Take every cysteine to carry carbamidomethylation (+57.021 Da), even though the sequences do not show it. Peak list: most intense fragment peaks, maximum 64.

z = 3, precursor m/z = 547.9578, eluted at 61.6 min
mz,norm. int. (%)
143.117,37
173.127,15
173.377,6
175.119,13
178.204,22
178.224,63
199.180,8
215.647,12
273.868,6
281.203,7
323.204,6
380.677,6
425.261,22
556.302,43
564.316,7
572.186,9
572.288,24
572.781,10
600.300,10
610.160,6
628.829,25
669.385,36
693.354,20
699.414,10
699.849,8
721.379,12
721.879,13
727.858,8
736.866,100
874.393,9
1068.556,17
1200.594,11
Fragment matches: 175.12 y1+ +R | 425.26 y3+ +HL | 556.30 y4+ +M | 669.39 y5+ +L | 1068.56 y9+ | 600.30 y10++ +M | 721.38 y11++ +K[+114.0429] | 874.39 b7+ | 1200.59 b10-NH3+ | 173.13 a2+ | 721.88 y11++ 13C
Possible peptides: {"VTK[+114.0429]MDANVLMHLR": "very high, 99%"}
Mods: a diglycine remnant of ubiquitin on K3; Chemical formula: C69H120N22O20S2; Theoretical neutral mass: 1640.8491 Da; Precursor error: +1.5 ppm; From protein: tRNA (guanine(27)-N(2))-dimethyltransferase (TRMT1L, Q7Z2T5); Protein positions: 353-365; Order not shown by the fragments: V1-T2, D5-N7, H11-L12

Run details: In terms of species, the sample is from Homo sapiens. The sample: strain: HEK293T; material: cells; genotype: mysterin RING finger mutant (H4014N) overexpression; extract: K-ε-GG ubiquitin remnant peptide enrichment. Digestion: trypsin. Note that the data were acquired on Orbitrap Fusion Lumos with HCD fragmentation.